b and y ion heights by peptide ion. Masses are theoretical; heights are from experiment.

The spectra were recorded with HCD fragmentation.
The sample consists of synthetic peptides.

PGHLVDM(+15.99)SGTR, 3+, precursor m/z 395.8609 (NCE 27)
155.0815; 87 = b2
175.1190; 178 = y1
252.6501; 142 = b5^2+
276.1666; 98 = y2
292.1404; 635 = b3
310.1635; 650 = b6^2+
333.1881; 454 = y3
383.6812; 132 = b7^2+
405.2245; 627 = b4
420.2201; 999 = y4
504.2929; 194 = b5
567.2555; 173 = y5
619.3198; 275 = b6
682.2825; 415 = y6

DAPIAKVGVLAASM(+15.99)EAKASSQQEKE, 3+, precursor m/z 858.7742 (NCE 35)
148.0604; 248 = y1
187.0713; 251 = b2
276.1554; 750 = y2
284.1241; 999 = b3
397.2082; 440 = b4
405.1980; 181 = y3
468.2453; 341 = b5
533.2566; 110 = y4
695.4086; 321 = b7
748.3472; 173 = y6
752.4301; 114 = b8
805.8699; 89 = y15^2+
835.3792; 292 = y7
851.4985; 123 = b9
906.4163; 517 = y8
940.4569; 211 = y18^2+
989.9911; 177 = y19^2+
1034.5112; 289 = y9
1054.0386; 111 = y20^2+
1105.5483; 179 = y10
1234.5909; 116 = y11

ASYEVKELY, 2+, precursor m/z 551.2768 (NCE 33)
159.0764; 409 = b2
182.0812; 999 = y1
295.1652; 133 = y2
322.1397; 72 = b3
424.2078; 46 = y3
451.1823; 159 = b4
472.2422; 78 = y7^2+
550.2507; 107 = b5
552.3028; 540 = y4
651.3712; 654 = y5
678.3457; 28 = b6
780.4138; 446 = y6
807.3883; 393 = b7
920.4724; 143 = b8
943.4771; 129 = y7
1030.5092; 29 = y8

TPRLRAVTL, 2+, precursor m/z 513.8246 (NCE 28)
132.1019; 372 = y1
199.1077; 69 = b2
233.1496; 999 = y2
312.7007; 228 = b5^2+
348.2192; 100 = b6^2+
355.2088; 126 = b3
397.7534; 236 = b7^2+
414.7743; 318 = y7^2+
448.2773; 429 = b8^2+
463.3007; 727 = y8^2+
559.3562; 95 = y5
672.4403; 280 = y6

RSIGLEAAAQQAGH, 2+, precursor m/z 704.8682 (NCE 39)
156.0768; 999 = y1
213.0982; 297 = y2
284.1353; 101 = y3
364.2085; 37 = b7^2+
399.7271; 36 = b8^2+
656.3726; 77 = b6
727.4097; 103 = b7
798.4468; 126 = b8
869.4839; 128 = b9
997.5425; 88 = b10
1125.6011; 69 = b11
1196.6382; 33 = b12
1253.6597; 70 = b13

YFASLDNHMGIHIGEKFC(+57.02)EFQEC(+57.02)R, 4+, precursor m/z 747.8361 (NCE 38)
175.1190; 999 = y1
311.1390; 704 = b2
335.1496; 537 = y2
464.1922; 224 = y3
592.2508; 265 = y4
652.2816; 178 = y9^2+
739.3192; 633 = y5
801.8556; 171 = y12^2+
868.3618; 400 = y6
870.3851; 410 = y13^2+
1028.3925; 778 = y7
1175.4608; 666 = y8
1303.5558; 193 = y9
1432.5984; 162 = y10
1489.6199; 639 = y11
1602.7040; 200 = y12

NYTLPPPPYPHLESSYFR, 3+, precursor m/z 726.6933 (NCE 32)
175.1190; 77 = y1
278.1135; 857 = b2
322.1874; 14 = y2
379.1612; 349 = b3
485.2507; 8 = y3
492.2453; 27 = b4
519.7538; 66 = y8^2+
568.2802; 180 = y9^2+
572.2827; 27 = y4
589.2980; 10 = b5
649.8118; 24 = y10^2+
659.3148; 104 = y5
698.3383; 112 = y11^2+
746.8646; 999 = y12^2+
788.3574; 102 = y6
795.3910; 377 = y13^2+
843.9174; 424 = y14^2+
900.4594; 9 = y15^2+
901.4414; 94 = y7
1038.5004; 36 = y8
1135.5531; 204 = y9
1298.6165; 35 = y10
1395.6692; 112 = y11
1492.7219; 171 = y12
1589.7747; 37 = y13

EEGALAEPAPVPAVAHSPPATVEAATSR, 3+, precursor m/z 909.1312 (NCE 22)
259.0925; 14 = b2
316.1139; 21 = b3
387.1510; 69 = b4
500.2351; 94 = b5
505.2729; 5 = y5
550.2908; 21 = y11^2+
571.2722; 115 = b6
662.3362; 7 = y13^2+
697.8548; 6 = y14^2+
700.3148; 243 = b7
747.3890; 6 = y15^2+
797.3676; 5 = b8
813.9097; 16 = b17^2+
831.4339; 57 = y17^2+
834.4316; 3 = y8
868.4047; 14 = b9
929.4945; 97 = y19^2+
965.0131; 29 = y20^2+
1002.5214; 7 = y10
1013.5394; 999 = y21^2+
1064.5259; 9 = b11
1078.0608; 207 = y22^2+
1099.5742; 37 = y11
1113.5793; 236 = y23^2+
1170.1213; 65 = y24^2+
1186.6062; 18 = y12
1205.6399; 6 = y25^2+
1234.1506; 5 = y26^2+
1323.6652; 7 = y13
1394.7023; 6 = y14
1661.8606; 5 = y17

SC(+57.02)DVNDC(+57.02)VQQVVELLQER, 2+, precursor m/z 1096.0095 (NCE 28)
175.1190; 133 = y1
304.1616; 169 = y2
363.0969; 358 = b3
432.2201; 685 = y3
545.3042; 480 = y4
658.3882; 419 = y5
691.2352; 168 = b6
787.4308; 709 = y6
851.2658; 133 = b7
886.4993; 939 = y7
985.5677; 503 = y8
1113.6262; 590 = y9
1241.6848; 999 = y10
1305.5198; 154 = b11
1340.7533; 312 = y11
1500.7839; 322 = y12
1615.8108; 311 = y13
1729.8538; 216 = y14

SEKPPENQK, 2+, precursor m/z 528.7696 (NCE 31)
147.1128; 41 = y1
217.0819; 47 = b2
345.1768; 12 = b3
356.6848; 54 = y6^2+
389.2143; 12 = y3
420.7323; 136 = y7^2+
442.2296; 17 = b4
615.3097; 115 = y5
712.3624; 999 = y6
782.3679; 10 = b7
840.4574; 53 = y7